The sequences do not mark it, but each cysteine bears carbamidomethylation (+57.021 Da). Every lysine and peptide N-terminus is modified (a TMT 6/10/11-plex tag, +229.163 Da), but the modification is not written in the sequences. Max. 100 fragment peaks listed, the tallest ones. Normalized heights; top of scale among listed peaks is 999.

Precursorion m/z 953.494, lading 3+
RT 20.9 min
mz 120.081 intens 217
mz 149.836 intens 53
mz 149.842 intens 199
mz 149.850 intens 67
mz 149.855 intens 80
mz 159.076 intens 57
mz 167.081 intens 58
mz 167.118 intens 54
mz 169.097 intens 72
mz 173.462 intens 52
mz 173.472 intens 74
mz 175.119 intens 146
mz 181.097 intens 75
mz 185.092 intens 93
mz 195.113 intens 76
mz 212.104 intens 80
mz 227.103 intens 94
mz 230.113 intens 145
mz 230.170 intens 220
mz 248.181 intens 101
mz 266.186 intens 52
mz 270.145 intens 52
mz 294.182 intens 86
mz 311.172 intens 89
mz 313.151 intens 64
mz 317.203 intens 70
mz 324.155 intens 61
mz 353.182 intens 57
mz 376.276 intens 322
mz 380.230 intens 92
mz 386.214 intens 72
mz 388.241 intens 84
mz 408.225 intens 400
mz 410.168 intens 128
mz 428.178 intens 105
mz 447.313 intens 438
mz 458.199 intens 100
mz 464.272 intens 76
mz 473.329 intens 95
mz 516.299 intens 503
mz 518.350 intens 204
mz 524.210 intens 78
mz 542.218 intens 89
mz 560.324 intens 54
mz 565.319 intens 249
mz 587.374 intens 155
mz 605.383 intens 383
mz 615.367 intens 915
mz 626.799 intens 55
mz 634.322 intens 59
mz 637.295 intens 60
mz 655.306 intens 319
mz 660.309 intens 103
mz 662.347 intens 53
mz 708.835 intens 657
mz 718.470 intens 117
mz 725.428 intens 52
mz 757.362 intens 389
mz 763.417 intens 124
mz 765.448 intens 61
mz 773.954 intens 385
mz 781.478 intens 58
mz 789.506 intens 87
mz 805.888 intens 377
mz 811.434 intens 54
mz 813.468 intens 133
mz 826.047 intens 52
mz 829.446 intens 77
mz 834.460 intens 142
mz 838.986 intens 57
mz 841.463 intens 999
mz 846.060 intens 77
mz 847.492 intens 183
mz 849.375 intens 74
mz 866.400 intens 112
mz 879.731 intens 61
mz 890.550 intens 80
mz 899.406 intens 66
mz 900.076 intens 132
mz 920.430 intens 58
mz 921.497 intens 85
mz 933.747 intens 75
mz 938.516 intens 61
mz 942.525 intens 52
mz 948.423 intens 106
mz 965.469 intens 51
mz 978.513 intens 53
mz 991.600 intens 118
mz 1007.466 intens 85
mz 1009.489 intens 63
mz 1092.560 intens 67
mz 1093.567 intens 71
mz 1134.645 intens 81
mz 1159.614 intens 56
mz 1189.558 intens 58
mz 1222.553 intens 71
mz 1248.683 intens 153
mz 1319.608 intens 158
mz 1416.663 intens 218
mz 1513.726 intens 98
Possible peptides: {"SAQVPEPPVNPPPPSQSEETTSTPR": 0.90}
Molecular formula: C120[13C]4H197N32[15N]O44
Monoisotopic mass: 2857.4297 Da
Cleavages seen: 16 of 24
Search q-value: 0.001
Protein: Uncharacterized protein (CTHT_0061420, G0SFB1)
Residues: 595-619
Taxon: Chaetomium thermophilum
Order taken from the database: P5-E6, P8-V9, S15-Q16, T20-P24
What each peak is: y1 = 175.12 | cleaved tag = 230.17 | int PPV = 294.18 | int PVN = 311.17 | int PSQ = 313.15 | b1 = 317.20 | int PEP = 324.16 | b2 = 388.24 | int PPVN = 408.23 | b3 = 516.30 | a4 = 587.37 | b4 = 615.37 | int PEPPVN = 634.32 | y12++ = 660.31 | y6 = 662.35 | y13++ = 708.84 | y14++ = 757.36 | y15++ = 805.89 | a6 = 813.47 | b6 = 841.46 | y8 = 920.43 | b7-NH3 = 921.50 | b7 = 938.52 | y9 = 1007.47 | y19++ = 1009.49 | b9 = 1134.65 | y11 = 1222.55 | b10 = 1248.68 | y12 = 1319.61 | y13 = 1416.66 | y14 = 1513.73

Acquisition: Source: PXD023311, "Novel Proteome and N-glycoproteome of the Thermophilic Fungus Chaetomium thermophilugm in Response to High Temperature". organism=Thermochaetoides thermophila. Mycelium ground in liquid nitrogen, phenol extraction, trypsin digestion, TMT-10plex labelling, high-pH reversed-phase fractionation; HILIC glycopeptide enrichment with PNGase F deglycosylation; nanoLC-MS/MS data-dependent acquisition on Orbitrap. Sample details: strain: CGMCC 3.17990; material: mycelium; medium: CCM medium; time: 3 days growth; temperature: 30, 50 and 55 °C mixed in one TMT set; fraction: 3. Peptides were produced with trypsin as the protease. Recorded with HCD fragmentation (instrument: Q Exactive Plus).